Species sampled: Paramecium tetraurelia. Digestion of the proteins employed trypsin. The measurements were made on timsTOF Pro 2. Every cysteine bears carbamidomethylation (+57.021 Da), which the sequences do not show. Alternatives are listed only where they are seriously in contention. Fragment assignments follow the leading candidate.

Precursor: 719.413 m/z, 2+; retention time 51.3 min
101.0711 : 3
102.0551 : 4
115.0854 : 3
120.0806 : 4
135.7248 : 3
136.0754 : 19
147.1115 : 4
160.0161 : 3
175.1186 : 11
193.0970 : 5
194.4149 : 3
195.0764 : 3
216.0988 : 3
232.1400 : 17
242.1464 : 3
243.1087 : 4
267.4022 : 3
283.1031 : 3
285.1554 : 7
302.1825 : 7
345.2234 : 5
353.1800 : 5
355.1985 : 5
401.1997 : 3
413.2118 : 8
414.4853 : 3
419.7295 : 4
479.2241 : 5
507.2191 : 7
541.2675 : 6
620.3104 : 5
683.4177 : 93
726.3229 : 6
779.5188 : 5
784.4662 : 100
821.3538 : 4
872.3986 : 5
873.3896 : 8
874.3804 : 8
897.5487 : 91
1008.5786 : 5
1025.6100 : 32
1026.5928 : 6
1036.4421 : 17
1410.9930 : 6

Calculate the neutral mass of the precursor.
Result 1436.811 Da; calc: (m/z − 1.00728) × 2.

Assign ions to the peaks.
[(175.1186, "y1+ +R"), (232.1400, "y2+ +G"), (345.2234, "y3+ +L"), (683.4177, "y6+ +PQL"), (784.4662, "y7+ +T"), (897.5487, "y8+ +I"), (1025.6100, "y9+ +Q"), (285.1554, "b3+ +LGN"), (413.2118, "b4+ +Q"), (541.2675, "b5+ +Q"), (1008.5786, "y9-NH3+"), (243.1087, "int(NQ)"), (101.0711, "Imm-Q")]

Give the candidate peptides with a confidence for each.
LGNQQITPQLLGR - 99%

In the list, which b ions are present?
b3, b4 and b5.